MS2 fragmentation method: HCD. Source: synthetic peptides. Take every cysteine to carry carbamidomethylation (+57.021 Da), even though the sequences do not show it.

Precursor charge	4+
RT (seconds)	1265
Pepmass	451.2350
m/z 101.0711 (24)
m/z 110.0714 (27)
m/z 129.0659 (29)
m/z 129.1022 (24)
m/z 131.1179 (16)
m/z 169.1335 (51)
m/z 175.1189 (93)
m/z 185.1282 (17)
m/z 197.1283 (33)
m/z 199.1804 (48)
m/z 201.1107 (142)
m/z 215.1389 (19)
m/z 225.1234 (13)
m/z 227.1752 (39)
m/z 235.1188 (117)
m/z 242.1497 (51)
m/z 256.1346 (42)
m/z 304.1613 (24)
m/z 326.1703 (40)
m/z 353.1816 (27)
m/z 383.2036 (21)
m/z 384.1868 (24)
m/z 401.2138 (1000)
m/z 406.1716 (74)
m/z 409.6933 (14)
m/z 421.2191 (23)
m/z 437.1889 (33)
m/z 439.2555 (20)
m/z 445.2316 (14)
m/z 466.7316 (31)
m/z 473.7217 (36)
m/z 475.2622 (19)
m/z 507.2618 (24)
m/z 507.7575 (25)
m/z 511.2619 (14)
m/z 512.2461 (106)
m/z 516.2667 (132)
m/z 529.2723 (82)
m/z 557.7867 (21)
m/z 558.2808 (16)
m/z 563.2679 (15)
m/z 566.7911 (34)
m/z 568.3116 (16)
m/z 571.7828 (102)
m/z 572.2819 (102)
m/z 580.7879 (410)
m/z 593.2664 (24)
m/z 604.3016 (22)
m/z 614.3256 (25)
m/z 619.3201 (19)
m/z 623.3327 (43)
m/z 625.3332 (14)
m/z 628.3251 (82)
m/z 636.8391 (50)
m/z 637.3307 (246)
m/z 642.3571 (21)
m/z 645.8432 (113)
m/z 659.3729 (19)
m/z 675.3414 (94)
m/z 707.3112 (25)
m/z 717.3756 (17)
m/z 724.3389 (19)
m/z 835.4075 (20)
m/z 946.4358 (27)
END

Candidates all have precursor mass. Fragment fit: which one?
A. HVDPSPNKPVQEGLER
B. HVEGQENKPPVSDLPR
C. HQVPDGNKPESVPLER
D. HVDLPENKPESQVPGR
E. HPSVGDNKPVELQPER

It's E: HPSVGDNKPVELQPER. In terms of matched b and y ions, the counts are 2 for A, 1 for B, 2 for C, 1 for D and 15 for E.

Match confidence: confident, 99%
Assigned peaks: 101.0711 Imm-Q | 110.0714 Imm-H | 169.1335 int PV-28 | 175.1189 y1 | 197.1283 int PV | 201.1107 y3^2 | 235.1188 b2 | 242.1497 int LQ | 256.1346 y4-18^2 | 304.1613 y2 | 326.1703 int PVE | 383.2036 y3-18 | 384.1868 y3-17 | 401.2138 y3 | 409.6933 b8-17^2 | 421.2191 b4 | 439.2555 int PVEL | 466.7316 b9^2 | 475.2622 y8-18^2 | 507.2618 b10-18^2 | 507.7575 b10-17^2 | 511.2619 y4-18 | 512.2461 y4-17 | 516.2667 b10^2 | 529.2723 y4 | 571.7828 b11-18^2 | 572.2819 b11-18^2 M+1 | 580.7879 b11^2 | 593.2664 b6 | 625.3332 y5-17 | 628.3251 b12-18^2 | 637.3307 b12^2 | 642.3571 y5 | 707.3112 b7 | 835.4075 b8